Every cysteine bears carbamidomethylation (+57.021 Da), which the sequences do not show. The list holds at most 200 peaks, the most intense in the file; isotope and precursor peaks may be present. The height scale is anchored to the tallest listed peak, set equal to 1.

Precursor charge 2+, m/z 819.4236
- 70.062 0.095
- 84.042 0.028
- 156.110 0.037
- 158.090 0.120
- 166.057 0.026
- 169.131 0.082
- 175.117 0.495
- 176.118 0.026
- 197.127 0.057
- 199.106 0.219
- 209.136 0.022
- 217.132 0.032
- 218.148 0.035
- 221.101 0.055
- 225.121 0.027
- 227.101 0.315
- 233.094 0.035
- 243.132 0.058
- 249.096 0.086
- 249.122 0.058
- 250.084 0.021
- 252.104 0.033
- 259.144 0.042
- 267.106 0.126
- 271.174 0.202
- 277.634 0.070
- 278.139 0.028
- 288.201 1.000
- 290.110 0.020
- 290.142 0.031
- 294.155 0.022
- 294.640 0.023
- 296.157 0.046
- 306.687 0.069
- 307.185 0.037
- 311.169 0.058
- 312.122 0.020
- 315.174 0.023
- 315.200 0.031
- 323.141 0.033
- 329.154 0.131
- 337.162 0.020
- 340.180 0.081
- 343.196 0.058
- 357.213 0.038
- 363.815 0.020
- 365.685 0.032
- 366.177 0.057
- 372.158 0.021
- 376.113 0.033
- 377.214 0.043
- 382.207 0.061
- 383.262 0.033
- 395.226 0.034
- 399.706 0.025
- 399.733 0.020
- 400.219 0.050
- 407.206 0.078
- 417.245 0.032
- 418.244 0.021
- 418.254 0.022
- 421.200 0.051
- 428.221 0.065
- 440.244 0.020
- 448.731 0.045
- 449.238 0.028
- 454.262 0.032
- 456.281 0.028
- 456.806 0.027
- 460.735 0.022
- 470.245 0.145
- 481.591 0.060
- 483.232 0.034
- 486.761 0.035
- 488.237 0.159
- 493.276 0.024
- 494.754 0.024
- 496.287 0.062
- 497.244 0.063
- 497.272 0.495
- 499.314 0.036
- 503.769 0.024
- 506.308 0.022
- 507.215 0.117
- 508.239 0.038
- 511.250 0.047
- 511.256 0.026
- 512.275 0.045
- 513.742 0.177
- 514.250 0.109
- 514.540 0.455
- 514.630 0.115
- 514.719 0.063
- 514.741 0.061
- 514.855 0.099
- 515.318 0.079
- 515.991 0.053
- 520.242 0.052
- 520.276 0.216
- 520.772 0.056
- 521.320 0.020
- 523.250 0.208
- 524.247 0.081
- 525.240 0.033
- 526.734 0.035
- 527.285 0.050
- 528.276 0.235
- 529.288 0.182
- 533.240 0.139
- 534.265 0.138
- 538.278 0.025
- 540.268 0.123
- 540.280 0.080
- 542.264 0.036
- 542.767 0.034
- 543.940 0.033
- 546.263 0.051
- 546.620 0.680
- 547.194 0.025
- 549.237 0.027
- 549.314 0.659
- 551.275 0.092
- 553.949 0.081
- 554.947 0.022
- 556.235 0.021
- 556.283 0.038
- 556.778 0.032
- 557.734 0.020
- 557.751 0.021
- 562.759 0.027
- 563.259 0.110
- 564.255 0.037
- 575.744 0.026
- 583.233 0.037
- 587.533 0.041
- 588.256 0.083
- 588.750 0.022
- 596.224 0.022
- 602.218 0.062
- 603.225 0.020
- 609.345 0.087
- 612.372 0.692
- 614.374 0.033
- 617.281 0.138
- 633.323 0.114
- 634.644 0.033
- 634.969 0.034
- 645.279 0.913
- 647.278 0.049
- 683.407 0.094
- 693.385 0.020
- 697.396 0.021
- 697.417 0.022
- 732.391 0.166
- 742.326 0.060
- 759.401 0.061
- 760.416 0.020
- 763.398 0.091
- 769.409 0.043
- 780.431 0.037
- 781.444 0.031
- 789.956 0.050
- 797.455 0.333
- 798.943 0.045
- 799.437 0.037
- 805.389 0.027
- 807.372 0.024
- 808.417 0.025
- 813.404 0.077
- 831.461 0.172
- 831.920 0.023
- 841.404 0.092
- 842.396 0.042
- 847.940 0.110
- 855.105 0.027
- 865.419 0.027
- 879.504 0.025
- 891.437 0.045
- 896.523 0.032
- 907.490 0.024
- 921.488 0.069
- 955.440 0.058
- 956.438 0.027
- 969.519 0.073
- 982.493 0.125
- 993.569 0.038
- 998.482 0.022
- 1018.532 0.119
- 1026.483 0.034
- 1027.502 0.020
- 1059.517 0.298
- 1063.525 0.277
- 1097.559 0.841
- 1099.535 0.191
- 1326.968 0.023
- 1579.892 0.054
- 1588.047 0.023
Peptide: RGDVCGPVNAPPTVAK
Probability: 99%
Mods: only the fixed ones; Elemental formula: C69H116N22O22S; Cleavages seen: 10 of 15; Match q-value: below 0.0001
Identified fragments: 218.148: y2, 329.154: b3, 421.200: b8(2+), 428.221: b4, 440.244: y9-NH3(2+), 513.742: b10(2+), 515.318: y5, 588.256: b5, 612.372: y6, 617.281: a6, 645.279: b6, 683.407: y7, 742.326: b7, 780.431: y8-NH3, 797.455: y8, 813.404: a8, 841.404: b8, 879.504: y9-NH3, 896.523: y9, 955.440: b9, 956.438: b9 isotope, 993.569: y10, 998.482: a10, 1026.483: b10

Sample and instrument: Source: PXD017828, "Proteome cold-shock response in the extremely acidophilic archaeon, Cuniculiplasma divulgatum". The origin of the sample is Cuniculiplasma divulgatum. Sample conditions: strain: S5 (JCM 30642T); material: cells; medium: modified DSMZ medium 88. Digested with trypsin.